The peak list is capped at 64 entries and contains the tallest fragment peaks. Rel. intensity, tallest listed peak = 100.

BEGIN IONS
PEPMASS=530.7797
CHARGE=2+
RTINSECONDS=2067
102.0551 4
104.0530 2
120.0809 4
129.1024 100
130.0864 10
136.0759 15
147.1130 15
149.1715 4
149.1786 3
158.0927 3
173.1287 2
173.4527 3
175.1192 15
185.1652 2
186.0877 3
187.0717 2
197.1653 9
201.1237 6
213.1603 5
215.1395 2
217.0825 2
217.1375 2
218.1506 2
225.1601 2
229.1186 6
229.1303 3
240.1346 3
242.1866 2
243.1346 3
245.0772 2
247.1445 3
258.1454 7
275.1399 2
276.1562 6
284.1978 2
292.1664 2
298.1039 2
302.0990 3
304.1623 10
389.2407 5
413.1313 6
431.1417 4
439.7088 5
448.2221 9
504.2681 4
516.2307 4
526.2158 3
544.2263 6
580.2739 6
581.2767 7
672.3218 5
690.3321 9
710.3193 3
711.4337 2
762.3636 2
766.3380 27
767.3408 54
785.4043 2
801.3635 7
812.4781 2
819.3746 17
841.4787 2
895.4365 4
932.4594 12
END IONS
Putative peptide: KIEGEDLEK [99%]
Modifications: none | Chemical formula: C45H77N11O18 | Calculated mass: 1059.5448 Da | Bonds covered: 7 of 8 | Taxon: Fusobacterium nucleatum | Neutral mass: 1059.545 Da | Residues the ladder does not order: G4-E5
Matched peaks: {"147.1130": "y1", "276.1562": "y2", "389.2407": "y3", "504.2681": "y4", "690.3321": "y6", "819.3746": "y7", "932.4594": "y8", "242.1866": "b2", "672.3218": "b6", "785.4043": "b7", "129.1024": "y1-H2O", "130.0864": "y1-NH3", "258.1454": "y2-H2O", "801.3635": "y7-H2O", "225.1601": "b2-NH3", "302.0990": "internal-GED", "431.1417": "internal-EGED", "102.0551": "immonium E"}

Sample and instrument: This sample is of Fusobacterium nucleatum subsp. nucleatum ATCC 23726 origin. Sample conditions: strain: ATCC 23726; material: cells; genome: NZ_CP028109.1. The proteins were cleaved with trypsin. Fragmentation: HCD; instrument: Orbitrap Fusion.